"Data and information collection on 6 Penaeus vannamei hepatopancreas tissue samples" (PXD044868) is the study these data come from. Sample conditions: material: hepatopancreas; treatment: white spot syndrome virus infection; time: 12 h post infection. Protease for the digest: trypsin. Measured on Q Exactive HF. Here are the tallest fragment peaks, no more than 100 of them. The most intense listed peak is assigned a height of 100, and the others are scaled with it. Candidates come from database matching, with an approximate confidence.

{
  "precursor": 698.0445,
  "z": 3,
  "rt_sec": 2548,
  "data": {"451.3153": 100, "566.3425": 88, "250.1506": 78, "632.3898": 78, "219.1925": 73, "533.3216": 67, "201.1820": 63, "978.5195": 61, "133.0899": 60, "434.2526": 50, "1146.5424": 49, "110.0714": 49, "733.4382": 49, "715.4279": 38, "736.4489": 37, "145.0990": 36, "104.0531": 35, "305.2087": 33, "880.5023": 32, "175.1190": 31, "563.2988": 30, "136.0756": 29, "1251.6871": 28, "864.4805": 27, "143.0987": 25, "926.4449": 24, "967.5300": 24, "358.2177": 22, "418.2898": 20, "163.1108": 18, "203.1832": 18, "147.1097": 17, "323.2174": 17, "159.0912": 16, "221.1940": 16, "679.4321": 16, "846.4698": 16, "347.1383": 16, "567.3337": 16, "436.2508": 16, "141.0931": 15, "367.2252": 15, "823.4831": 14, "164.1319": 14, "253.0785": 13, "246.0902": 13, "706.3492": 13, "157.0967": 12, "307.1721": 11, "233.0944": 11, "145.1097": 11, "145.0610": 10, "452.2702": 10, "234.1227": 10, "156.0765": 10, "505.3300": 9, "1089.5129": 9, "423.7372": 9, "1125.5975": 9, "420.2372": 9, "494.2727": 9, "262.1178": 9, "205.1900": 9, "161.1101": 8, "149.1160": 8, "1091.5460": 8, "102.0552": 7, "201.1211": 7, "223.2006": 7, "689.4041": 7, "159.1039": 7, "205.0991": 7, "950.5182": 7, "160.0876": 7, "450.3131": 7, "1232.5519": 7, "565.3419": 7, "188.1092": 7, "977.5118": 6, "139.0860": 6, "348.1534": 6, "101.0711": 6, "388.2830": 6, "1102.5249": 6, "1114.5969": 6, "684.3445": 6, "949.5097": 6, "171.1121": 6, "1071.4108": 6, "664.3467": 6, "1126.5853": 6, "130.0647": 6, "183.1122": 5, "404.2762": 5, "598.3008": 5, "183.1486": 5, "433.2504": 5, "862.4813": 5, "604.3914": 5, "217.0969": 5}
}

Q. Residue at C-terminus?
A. K = lysine.

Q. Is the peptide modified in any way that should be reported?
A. Yes; an iTRAQ 8-plex tag on the N-terminus and an iTRAQ 8-plex tag on K14.

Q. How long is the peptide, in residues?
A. 14 residues.

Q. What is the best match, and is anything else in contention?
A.
1) (itraq8)-EVVTMNFSGSGLDK(itraq8) | 99%

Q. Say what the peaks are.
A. y1 451.3153 | y2 566.3425 | b3 632.3898 | b2 533.3216 | b6 978.5195 | b1 434.2526 | b4 733.4382 | b4-H2O 715.4279 | y4 736.4489 | imm M 104.0531 | y6 880.5023 | b5 864.4805 | y7 967.5300 | y3 679.4321 | b5-H2O 846.4698 | int(TMN) 347.1383 | y5 823.4831 | a2 505.3300 | b7 1125.5975 | imm E 102.0552 | y7-NH3 950.5182 | y8 1114.5969 | y7-H2O 949.5097 | y6-H2O 862.4813 | a3 604.3914

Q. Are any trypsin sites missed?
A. None were missed.

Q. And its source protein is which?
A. Copine-3 (C7M84_000855, A0A423TVC8), residues 445 to 458; it is shared, with other genes numbering 1.

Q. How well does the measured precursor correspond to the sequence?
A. Theoretical m/z = 698.0450, thus error = -0.7 ppm.